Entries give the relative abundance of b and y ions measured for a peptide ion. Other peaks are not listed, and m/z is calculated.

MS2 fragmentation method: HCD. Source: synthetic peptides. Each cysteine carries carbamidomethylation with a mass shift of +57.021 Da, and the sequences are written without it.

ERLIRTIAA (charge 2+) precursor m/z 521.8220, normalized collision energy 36
(161.092; 32) <y2>
(274.176; 2) <y3>
(286.151; 15) <b2>
(334.714; 21) <b5^2>
(385.238; 13) <b6^2>
(399.235; 4) <b3>
(441.780; 10) <b7^2>
(457.301; 100) <y8^2>
(477.298; 25) <b8^2>
(512.319; 11) <b4>
(531.325; 16) <y5>
(644.409; 24) <y6>
(757.493; 58) <y7>
(882.552; 1) <b7>

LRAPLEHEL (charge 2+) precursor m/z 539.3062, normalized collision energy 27
(132.102; 9) <y1>
(261.145; 2) <y2>
(270.192; 2) <b2>
(341.230; 2) <b3>
(398.203; 14) <y3>
(409.238; 70) <b7^2>
(473.759; 100) <b8^2>
(482.764; 26) <y8^2>
(527.246; 2) <y4>
(551.366; 9) <b5>
(680.409; 47) <b6>
(737.383; 2) <y6>
(808.420; 4) <y7>
(817.468; 19) <b7>
(946.510; 2) <b8>
(964.521; 1) <y8>

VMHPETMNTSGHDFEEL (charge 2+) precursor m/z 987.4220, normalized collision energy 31
(132.102; 2) <y1>
(231.116; 2) <b2>
(261.145; 1) <y2>
(368.175; 100) <b3>
(390.187; 1) <y3>
(465.228; 1) <b4>
(537.255; 1) <y4>
(594.270; 3) <b5>
(661.784; 3) <b12^2>
(695.318; 3) <b6>
(719.298; 23) <b13^2>
(789.341; 8) <y6>
(792.832; 7) <b14^2>
(803.838; 3) <y14^2>
(826.359; 2) <b7>
(846.363; 5) <y7>
(857.353; 11) <b15^2>
(872.368; 7) <y15^2>
(921.875; 7) <b16^2>
(933.395; 4) <y8>
(940.402; 2) <b8>
(1034.443; 3) <y9>
(1041.449; 1) <b9>
(1128.481; 2) <b10>
(1148.485; 3) <y10>
(1185.503; 4) <b11>
(1279.526; 2) <y11>
(1322.562; 2) <b12>
(1380.574; 4) <y12>
(1437.589; 2) <b13>
(1509.616; 2) <y13>
(1606.669; 21) <y14>
(1743.728; 1) <y15>

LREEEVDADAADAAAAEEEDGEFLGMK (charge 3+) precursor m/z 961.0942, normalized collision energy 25
(147.113; 31) <y1>
(278.153; 8) <y2>
(335.175; 84) <y3>
(448.259; 32) <y4>
(529.243; 26) <b9^2>
(564.762; 33) <b10^2>
(595.327; 34) <y5>
(600.281; 26) <b11^2>
(657.320; 15) <b5>
(657.794; 87) <b12^2>
(693.313; 100) <b13^2>
(724.370; 10) <y6>
(728.831; 78) <b14^2>
(748.832; 6) <y14^2>
(756.389; 22) <b6>
(764.350; 44) <b15^2>
(781.391; 45) <y7>
(799.868; 19) <b16^2>
(864.390; 13) <b17^2>
(871.416; 33) <b7>
(896.418; 40) <y8>
(942.453; 26) <b8>
(1025.461; 61) <y9>
(1050.946; 8) <b20^2>
(1057.480; 29) <b9>
(1128.517; 23) <b10>
(1143.978; 6) <b22^2>
(1154.503; 68) <y10>
(1199.554; 30) <b11>
(1283.546; 98) <y11>
(1314.581; 23) <b12>
(1354.583; 78) <y12>
(1385.618; 18) <b13>
(1425.620; 52) <y13>
(1456.655; 31) <b14>
(1496.657; 17) <y14>
(1527.692; 20) <b15>

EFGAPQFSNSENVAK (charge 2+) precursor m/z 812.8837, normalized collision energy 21
(147.113; 3) <y1>
(218.150; 7) <y2>
(277.118; 3) <b2>
(317.218; 1) <y3>
(334.140; 10) <b3>
(405.177; 18) <b4>
(431.261; 2) <y4>
(502.230; 1) <b5>
(560.304; 1) <y5>
(562.273; 1) <y10^2>
(610.799; 100) <y11^2>
(630.288; 2) <b6>
(646.318; 6) <y12^2>
(647.336; 2) <y6>
(674.828; 9) <y13^2>
(748.362; 2) <y14^2>
(761.379; 4) <y7>
(777.357; 3) <b7>
(848.411; 12) <y8>
(864.389; 1) <b8>
(978.432; 1) <b9>
(995.479; 10) <y9>
(1065.464; 1) <b10>
(1123.538; 2) <y10>
(1194.506; 1) <b11>
(1220.591; 50) <y11>
(1291.628; 1) <y12>
(1308.549; 1) <b12>
(1348.649; 3) <y13>
(1407.618; 1) <b13>
(1478.655; 1) <b14>

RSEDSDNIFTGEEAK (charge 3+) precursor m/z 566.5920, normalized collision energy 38
(147.113; 12) <y1>
(218.150; 18) <y2>
(244.140; 2) <b2>
(347.193; 8) <y3>
(373.183; 9) <b3>
(476.235; 4) <y4>
(488.210; 38) <b4>
(533.257; 27) <y5>
(575.242; 16) <b5>
(634.304; 39) <y6>
(690.269; 78) <b6>
(776.332; 15) <b14^2>
(781.373; 37) <y7>
(804.312; 100) <b7>
(894.457; 2) <y8>
(917.396; 9) <b8>

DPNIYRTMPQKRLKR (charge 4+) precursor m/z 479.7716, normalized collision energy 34
(175.119; 20) <y1>
(213.087; 5) <b2>
(303.214; 1) <y2>
(309.207; 3) <y7^3>
(327.130; 4) <b3>
(350.751; 2) <y5^2>
(380.193; 1) <b6^2>
(414.780; 1) <y6^2>
(416.298; 1) <y3>
(430.717; 1) <b7^2>
(438.603; 7) <y10^3>
(440.214; 1) <b4>
(463.306; 67) <y7^2>
(492.958; 38) <y11^3>
(528.827; 3) <y8^2>
(530.652; 37) <y12^3>
(568.667; 100) <y13^3>
(579.350; 6) <y9^2>
(601.017; 17) <y14^3>

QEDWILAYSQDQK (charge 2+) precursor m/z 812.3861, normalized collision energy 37
(147.113; 27) <y1>
(258.108; 38) <b2>
(275.171; 59) <y2>
(373.135; 60) <b3>
(390.198; 53) <y3>
(518.257; 29) <y4>
(559.215; 17) <b4>
(605.289; 100) <y5>
(672.299; 6) <b5>
(768.352; 67) <y6>
(785.383; 5) <b6>
(839.389; 71) <y7>
(952.473; 74) <y8>
(1065.557; 22) <y9>
(1366.664; 5) <y11>

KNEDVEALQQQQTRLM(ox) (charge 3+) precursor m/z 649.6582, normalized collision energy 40
(166.053; 62) <y1>
(243.145; 13) <b2>
(279.137; 36) <y2>
(372.188; 18) <b3>
(435.238; 28) <y3>
(487.215; 42) <b4>
(536.286; 70) <y4>
(586.283; 64) <b5>
(664.345; 63) <y5>
(715.326; 78) <b6>
(786.363; 100) <b7>
(792.403; 46) <y6>
(899.447; 31) <b8>
(920.462; 31) <y7>

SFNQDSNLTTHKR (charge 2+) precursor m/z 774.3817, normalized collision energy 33
(175.119; 66) <y1>
(235.108; 40) <b2>
(303.214; 24) <y2>
(440.273; 29) <y3>
(541.320; 34) <y4>
(642.368; 42) <y5>
(657.331; 52) <y11^2>
(755.452; 26) <y6>
(869.495; 42) <y7>
(956.527; 73) <y8>
(1071.554; 100) <y9>
(1199.613; 29) <y10>
(1313.656; 42) <y11>

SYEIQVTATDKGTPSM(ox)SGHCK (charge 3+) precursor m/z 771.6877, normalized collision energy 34
(147.113; 19) <y1>
(251.103; 87) <b2>
(307.143; 25) <y2>
(380.145; 100) <b3>
(444.202; 24) <y3>
(493.229; 15) <b4>
(711.311; 13) <y13^2>
(797.353; 39) <y15^2>
(846.888; 44) <y16^2>
(910.917; 15) <y17^2>
(919.376; 42) <y8>
(935.430; 17) <b18^2>
(967.459; 15) <y18^2>
(1077.445; 29) <y10>

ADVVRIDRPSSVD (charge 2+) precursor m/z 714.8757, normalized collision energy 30
(233.113; 3) <y2>
(286.140; 6) <b3>
(385.208; 2) <b4>
(463.264; 5) <b8^2>
(504.230; 5) <y5>
(541.309; 5) <b5>
(555.307; 4) <b10^2>
(572.309; 2) <y10^2>
(598.823; 5) <b11^2>
(621.844; 100) <y11^2>
(648.357; 23) <b12^2>
(660.331; 23) <y6>
(769.420; 19) <b7>
(775.358; 3) <y7>
(888.442; 5) <y8>
(925.521; 3) <b8>

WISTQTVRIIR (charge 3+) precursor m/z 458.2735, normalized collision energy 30
(175.119; 6) <y1>
(279.198; 1) <y4^2>
(288.203; 1) <y2>
(300.171; 2) <b2>
(328.732; 1) <y5^2>
(379.256; 1) <y6^2>
(401.287; 1) <y3>
(443.285; 4) <y7^2>
(493.809; 11) <y8^2>
(537.325; 100) <y9^2>
(593.867; 51) <y10^2>

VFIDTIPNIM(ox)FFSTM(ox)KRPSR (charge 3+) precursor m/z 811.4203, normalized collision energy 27
(247.144; 29) <b2>
(360.228; 4) <b3>
(475.255; 3) <b4>
(576.303; 7) <b5>
(636.830; 3) <y10^2>
(689.387; 4) <b6>
(823.911; 4) <y13^2>
(872.437; 100) <y14^2>
(928.979; 6) <y15^2>
(979.503; 17) <y16^2>
(1037.016; 39) <y17^2>
(1037.529; 32) <b17^2>
(1093.558; 28) <y18^2>